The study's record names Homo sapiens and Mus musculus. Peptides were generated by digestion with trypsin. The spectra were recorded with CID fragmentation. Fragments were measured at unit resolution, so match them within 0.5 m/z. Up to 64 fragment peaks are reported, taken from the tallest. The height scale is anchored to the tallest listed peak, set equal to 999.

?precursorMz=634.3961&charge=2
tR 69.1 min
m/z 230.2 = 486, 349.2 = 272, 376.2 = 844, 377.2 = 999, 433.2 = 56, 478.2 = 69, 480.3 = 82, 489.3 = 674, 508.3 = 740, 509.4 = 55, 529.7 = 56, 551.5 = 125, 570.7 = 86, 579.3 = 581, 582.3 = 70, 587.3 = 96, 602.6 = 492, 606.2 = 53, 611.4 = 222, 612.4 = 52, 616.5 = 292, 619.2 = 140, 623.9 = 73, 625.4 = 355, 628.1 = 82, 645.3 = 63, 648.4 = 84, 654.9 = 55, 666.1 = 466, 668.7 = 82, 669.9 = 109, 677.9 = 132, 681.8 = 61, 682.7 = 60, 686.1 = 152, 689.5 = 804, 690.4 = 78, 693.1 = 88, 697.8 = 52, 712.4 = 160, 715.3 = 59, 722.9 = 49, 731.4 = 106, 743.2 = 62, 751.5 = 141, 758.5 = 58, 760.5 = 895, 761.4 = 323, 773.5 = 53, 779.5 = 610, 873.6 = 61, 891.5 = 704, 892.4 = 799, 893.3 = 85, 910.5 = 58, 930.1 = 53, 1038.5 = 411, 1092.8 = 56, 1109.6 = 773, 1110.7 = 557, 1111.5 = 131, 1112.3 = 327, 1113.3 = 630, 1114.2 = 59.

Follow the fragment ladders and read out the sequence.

Precursor m/z 634.3961 at 2+ works out to 1266.778 Da neutral mass.

y ladder from the C-terminus, baseline water + proton = 19.018:
y1 376.2: +357.2 = K(+229.16)
y2 489.3: +113.1 = L/I
y4 689.5: +200.2 = a gap consistent with A + E, or L/I + S, or T + V
y5 760.5: +71.0 = A
y6 891.5: +131.0 = M
Difference between MH+ and the last y ion: 376.3 = F with the terminal +229.16

b series | from N-terminus | start H+ (1.007):
b1 377.2: +376.2 = F with the terminal +229.16
b2 508.3: +131.1 = M
b3 579.3: +71.0 = A
b5 779.5: +200.2 = a gap consistent with A + E, or L/I + S, or T + V
b6 892.4: +112.9 = L/I
What remains between the final b ion and the whole peptide (MH+, less water)? 357.4 = K(+229.16)

So far the sequence reads (tmt)-FMA[200.2]LK(tmt), with masses in place of the unread parts. L = Leu or Ile.

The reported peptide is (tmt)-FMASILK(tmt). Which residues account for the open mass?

SI accounts for the 200.2 gap (calc. 200.116).
Total: 1266.778 Da calculated, 1266.778 Da from the precursor.

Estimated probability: 99%
Marked peaks:
| m/z | ion |
|---|---|
| 376.2 | y1 |
| 489.3 | y2 |
| 689.5 | y4 |
| 760.5 | y5 |
| 891.5 | y6 |
| 377.2 | b1 |
| 508.3 | b2 |
| 579.3 | b3 |
| 779.5 | b5 |
| 892.4 | b6 |
| 873.6 | y6-18 |
| 648.4 | b4-18 |
| 349.2 | a1 |
| 480.3 | a2 |
| 625.4 | parent-18(2+) |
| 509.4 | b2 M+1 |
| 690.4 | y4 M+1 |
| 761.4 | y5 M+1 |
| 893.3 | b6 M+1 |